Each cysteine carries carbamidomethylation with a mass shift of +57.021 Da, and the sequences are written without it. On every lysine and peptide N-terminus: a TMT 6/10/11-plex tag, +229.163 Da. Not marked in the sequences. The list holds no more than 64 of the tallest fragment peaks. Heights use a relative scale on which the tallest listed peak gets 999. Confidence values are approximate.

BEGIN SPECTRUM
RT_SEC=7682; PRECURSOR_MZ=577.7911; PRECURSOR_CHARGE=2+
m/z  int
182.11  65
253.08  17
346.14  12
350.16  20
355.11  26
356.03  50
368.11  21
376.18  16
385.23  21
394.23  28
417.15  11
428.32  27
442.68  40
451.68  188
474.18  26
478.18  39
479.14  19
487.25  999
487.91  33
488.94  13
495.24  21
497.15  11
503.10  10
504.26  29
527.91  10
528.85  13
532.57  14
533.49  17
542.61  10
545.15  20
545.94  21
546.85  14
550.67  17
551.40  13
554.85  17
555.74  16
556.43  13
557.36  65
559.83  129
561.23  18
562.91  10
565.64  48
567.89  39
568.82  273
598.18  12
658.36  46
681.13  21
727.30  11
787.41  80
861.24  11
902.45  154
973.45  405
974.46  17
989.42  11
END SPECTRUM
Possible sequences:
1) VVETEDAY (high)
Precursor mass error: -2.5 ppm | Species: Rattus norvegicus | Precursor neutral mass: 1153.568 Da | Residues whose order the peaks leave open: V1-V2
Assignments:
973.45 → b7
568.82 → parent-H2O^2
902.45 → b6
787.41 → b5
557.36 → b3
182.11 → y1
658.36 → b4
428.32 → b2
368.11 → y3
350.16 → y3-H2O
974.46 → b7 M+1

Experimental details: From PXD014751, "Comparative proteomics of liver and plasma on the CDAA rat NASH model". The sample is from Rattus norvegicus. The sample: strain: Han Wistar (RjHan:WI); time: 12 weeks on diet; diet: CDAA and CSAA animals mixed in one TMT plex. Proteins were subjected to digestion with trypsin. MS2 spectra: CID, acquired on Orbitrap Fusion Lumos. Low-resolution MS/MS; allow 0.5 m/z on fragment masses.